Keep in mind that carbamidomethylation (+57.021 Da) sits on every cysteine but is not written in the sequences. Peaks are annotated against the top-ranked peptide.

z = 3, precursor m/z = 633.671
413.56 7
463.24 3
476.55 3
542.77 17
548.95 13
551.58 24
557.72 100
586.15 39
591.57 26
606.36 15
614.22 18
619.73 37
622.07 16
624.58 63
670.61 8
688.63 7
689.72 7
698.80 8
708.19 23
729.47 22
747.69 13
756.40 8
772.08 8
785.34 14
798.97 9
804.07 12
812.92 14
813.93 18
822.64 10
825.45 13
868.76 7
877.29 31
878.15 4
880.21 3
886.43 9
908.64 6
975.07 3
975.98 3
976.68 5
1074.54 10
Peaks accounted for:
413.56 → y7++
463.24 → y8++
548.95 → y14+++
586.15 → y10++
606.36 → b10++
614.22 → b5+
688.63 → y6+
708.19 → y12++
729.47 → b6+
756.40 → b13++
772.08 → y13++
804.07 → b14-H2O++
812.92 → b14++
822.64 → y14++
825.45 → y7+
877.29 → b15++
880.21 → y15++
1074.54 → b9+
Suggested sequence: [Delta:H(2)C(2)]-NDTKEDVFVHQTAIKK [85%]
Calculated mass: 1897.9898 Da; Stretches of unproven order: V7-F8, Q11-A13

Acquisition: Biological source: Homo sapiens. Sample conditions: strain: MCF-7; material: cells; extract: immunoprecipitate, in-gel trypsin digest. Digestion: trypsin. Fragment m/z values are accurate only to about 0.5.